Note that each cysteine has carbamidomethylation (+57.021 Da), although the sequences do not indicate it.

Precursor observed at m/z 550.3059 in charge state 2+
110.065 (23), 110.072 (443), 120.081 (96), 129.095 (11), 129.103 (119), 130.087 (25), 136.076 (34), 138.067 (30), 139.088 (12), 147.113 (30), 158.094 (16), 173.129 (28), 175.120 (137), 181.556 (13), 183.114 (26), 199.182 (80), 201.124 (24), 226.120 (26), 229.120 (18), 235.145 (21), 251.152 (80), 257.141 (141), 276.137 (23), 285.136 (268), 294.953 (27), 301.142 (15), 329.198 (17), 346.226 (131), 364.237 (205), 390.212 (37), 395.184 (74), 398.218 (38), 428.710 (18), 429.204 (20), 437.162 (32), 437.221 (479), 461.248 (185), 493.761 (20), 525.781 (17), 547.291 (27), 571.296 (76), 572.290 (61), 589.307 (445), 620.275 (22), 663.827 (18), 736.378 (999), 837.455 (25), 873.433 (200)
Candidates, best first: {"LLHFQASQR": "near certain"}
Modifications: none
Chemical formula: C49H78N16O13
Theoretical neutral mass: 1098.5934 Da
Intensity explained: 84%
Cleavages seen: 7 of 8
Protein match: NF-kappa-B essential modulator (IKBKG, Q9Y6K9)
Species: Homo sapiens
Measured neutral mass: 1098.597 Da
Fragment assignments: 110.072 imm(H), 120.081 imm(F), 158.094 y1-NH3, 175.120 y1, 199.182 a2, 251.152 LH internal, 257.141 HF-CO internal, 276.137 FQ internal, 285.136 HF internal, 346.226 b3-H2O, 364.237 b3, 390.212 y3, 398.218 LHF internal, 428.710 y7-NH3++, 437.221 y7++, 461.248 y4, 493.761 y8++, 571.296 y5-H2O, 589.307 y5, 736.378 y6, 873.433 y7

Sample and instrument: Species: Homo sapiens. Tandem mass spectra were obtained by HCD.